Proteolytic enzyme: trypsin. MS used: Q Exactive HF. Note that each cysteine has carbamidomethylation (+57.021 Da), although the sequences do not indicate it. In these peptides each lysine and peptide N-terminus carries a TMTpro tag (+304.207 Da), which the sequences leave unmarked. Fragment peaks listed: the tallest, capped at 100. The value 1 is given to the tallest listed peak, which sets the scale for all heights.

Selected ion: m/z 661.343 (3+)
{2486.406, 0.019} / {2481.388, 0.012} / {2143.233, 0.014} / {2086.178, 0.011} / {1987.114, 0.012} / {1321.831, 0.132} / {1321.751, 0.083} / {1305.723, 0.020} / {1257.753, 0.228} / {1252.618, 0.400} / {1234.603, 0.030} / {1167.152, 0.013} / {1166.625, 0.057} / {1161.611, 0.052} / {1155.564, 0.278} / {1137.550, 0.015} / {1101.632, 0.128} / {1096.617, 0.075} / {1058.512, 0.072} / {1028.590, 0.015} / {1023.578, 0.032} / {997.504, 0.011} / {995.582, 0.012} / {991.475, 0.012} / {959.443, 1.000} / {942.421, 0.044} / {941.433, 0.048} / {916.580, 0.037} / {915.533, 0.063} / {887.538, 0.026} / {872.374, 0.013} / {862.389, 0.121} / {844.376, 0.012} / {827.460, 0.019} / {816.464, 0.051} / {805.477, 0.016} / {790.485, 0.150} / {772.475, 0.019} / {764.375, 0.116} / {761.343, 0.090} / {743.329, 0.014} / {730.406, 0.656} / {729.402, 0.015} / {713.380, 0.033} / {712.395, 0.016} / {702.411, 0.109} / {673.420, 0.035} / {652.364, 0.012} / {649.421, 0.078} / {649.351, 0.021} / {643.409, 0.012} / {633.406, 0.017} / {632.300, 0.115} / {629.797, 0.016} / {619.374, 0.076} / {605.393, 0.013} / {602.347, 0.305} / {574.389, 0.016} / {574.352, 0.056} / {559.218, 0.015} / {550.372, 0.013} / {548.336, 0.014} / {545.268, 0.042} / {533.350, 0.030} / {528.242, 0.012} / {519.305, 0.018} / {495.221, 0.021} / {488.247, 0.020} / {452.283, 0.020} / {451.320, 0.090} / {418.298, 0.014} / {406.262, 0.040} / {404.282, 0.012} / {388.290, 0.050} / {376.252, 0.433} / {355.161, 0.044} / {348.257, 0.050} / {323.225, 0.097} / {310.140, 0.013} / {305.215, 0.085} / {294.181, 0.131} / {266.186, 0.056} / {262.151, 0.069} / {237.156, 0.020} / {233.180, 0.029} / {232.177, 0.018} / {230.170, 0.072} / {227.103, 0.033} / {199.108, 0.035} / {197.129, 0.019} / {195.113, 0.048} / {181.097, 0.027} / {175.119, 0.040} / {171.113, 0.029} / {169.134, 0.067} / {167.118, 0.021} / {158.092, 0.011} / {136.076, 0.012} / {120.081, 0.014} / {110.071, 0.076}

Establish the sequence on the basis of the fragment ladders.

Precursor (3+) at m/z 661.343: neutral mass 1981.007 Da.

Reading the y ions from the C-terminus, with water plus a proton (19.018) as the start:
y1 175.119: +156.101 = R
y2 262.151: +87.032 = S
y4 488.247: +226.096 = a gap (could be E + P, in either order)
y5 545.268: +57.021 = G
y6 632.300: +87.032 = S
y7 761.343: +129.043 = E
y8 862.389: +101.046 = T
y9 959.443: +97.054 = P
y10 1058.512: +99.069 = V
y11 1155.564: +97.052 = P
y12 1252.618: +97.054 = P
Whole peptide (MH+) minus the last y ion: 729.40 = a stretch of undetermined residues

In the b series, reading runs from the N-terminus and begins at a proton (1.007):
b1 376.252: +375.245 = A with the terminal +304.21
b3 602.347: +226.095 = a gap (could be E + P, in either order)
b4 730.406: +128.059 = Q
b5 827.460: +97.054 = P
b7 1023.578: +196.118 = a gap (could be P + V, in either order)

Result: A{226.095}QPPVPTESG{226.096}SR, incomplete where a mass is shown.

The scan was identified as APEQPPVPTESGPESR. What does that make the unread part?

The gap of 226.095 is PE, calculated 226.095.
The gap of 226.096 is PE, calculated 226.095.
Peptide mass: 1981.008 Da (calculated).

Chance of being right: 99%
Peak labels: 175.119 [y1+] | 262.151 [y2+] | 488.247 [y4+] | 545.268 [y5+] | 632.300 [y6+] | 761.343 [y7+] | 862.389 [y8+] | 959.443 [y9+] | 1058.512 [y10+] | 1155.564 [y11+] | 1252.618 [y12+] | 376.252 [b1+] | 602.347 [b3+] | 730.406 [b4+] | 827.460 [b5+] | 1023.578 [b7+] | 158.092 [y1-NH3+] | 528.242 [y5-NH3+] | 743.329 [y7-H2O+] | 844.376 [y8-H2O+] | 941.433 [y9-H2O+] | 942.421 [y9-NH3+] | 1137.550 [y11-H2O+] | 1234.603 [y12-H2O+] | 712.395 [b4-H2O+] | 713.380 [b4-NH3+] | 348.257 [a1+] | 574.352 [a3+] | 702.411 [a4+] | 995.582 [a7+] | 167.118 [PP-CO internal] | 169.134 [PV-CO internal] | 171.113 [PT-CO internal] | 181.097 [PT-H2O internal] | 195.113 [PP internal] | 197.129 [PV internal] | 199.108 [PT internal] | 227.103 [PE internal] | 294.181 [PPV internal] | 355.161 [PEQ internal] | 305.215 [cleaved tag]